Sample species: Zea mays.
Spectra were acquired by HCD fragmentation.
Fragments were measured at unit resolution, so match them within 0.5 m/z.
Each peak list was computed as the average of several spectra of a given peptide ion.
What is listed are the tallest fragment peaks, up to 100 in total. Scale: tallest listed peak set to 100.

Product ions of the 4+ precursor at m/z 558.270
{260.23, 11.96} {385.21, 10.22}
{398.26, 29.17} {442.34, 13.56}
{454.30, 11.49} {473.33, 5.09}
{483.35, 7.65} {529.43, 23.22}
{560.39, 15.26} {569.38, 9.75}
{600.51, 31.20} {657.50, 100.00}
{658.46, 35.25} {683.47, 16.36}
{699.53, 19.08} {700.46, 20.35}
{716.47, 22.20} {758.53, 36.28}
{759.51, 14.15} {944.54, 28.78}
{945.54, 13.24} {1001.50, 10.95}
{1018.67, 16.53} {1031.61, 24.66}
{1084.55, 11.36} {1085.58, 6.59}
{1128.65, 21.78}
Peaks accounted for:
260.23 → y2
560.39 → y4
600.51 → b11^2+
657.50 → y5
658.46 → y5 isotope
683.47 → b6-NH3
700.46 → b6
758.53 → y6
759.51 → y6 isotope
944.54 → y7
945.54 → y7 isotope
1001.50 → b9
1031.61 → y8
1084.55 → b10-H2O
1085.58 → b10-H2O isotope
1128.65 → y9
Match: LTHNSFEDGTPSWTPYHLK 0.99
Bonds covered: 9 of 18; Order taken from the database: L1-F6, E7-G9, Y16-H17, L18-K19